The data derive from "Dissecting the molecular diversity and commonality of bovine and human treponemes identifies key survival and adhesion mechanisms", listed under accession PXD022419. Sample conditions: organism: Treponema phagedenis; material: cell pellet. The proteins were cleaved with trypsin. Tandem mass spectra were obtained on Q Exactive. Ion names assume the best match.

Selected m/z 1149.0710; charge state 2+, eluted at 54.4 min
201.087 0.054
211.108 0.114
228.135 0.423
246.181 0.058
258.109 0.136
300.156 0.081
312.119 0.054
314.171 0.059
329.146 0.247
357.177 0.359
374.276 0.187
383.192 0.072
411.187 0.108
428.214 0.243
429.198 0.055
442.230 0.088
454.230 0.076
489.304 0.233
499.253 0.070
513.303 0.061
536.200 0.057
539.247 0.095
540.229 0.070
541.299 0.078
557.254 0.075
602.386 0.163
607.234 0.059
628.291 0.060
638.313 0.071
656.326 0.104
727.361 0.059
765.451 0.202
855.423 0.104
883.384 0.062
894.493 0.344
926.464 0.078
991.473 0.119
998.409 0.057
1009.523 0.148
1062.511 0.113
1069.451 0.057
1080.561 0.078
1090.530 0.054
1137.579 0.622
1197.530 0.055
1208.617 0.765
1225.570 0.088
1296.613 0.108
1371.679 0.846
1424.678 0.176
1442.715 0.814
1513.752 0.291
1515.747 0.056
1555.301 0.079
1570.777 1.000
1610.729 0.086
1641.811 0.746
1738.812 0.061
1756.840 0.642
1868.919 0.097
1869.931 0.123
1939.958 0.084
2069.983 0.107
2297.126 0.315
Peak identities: 1570.777 y15, 1371.679 y12, 1442.715 y13, 1208.617 y11, 1641.811 y16, 1756.840 y17, 1137.579 y10, 228.135 b2, 357.177 b3, 894.493 y7, 2297.126 p, 1513.752 y14, 329.146 int(QEA), 428.214 b4, 489.304 y4, 765.451 y6, 374.276 y3, 602.386 y5, 1009.523 y8, 258.109 int(QE), 1869.931 y18, 211.108 b2-NH3, 411.187 b4-NH3, 656.326 b6, 855.423 b9, 442.230 int(QEAL), 300.156 int(ALD), 1080.561 y9, 926.464 b10, 541.299 b5, 638.313 b6-H2O, 513.303 a5, 314.171 int(EAL), 727.361 b7, 246.181 y2, 429.198 int(EALD), 201.087 int(EA), 1090.530 y21-H2O 2+
Suggested sequence: VQEALDAGAAYAGADEYIDKVK (prob. 99%)
PTMs: none | Monoisotopic mass: 2296.1223 Da | Mass error: +2.2 ppm | Matched intensity: 83% | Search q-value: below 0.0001 | From protein: Large ribosomal subunit protein uL1 (rplA, A0A0B7GTZ5) | Residues: 80-101 | Residues the ladder does not order: V1-Q2, V21-K22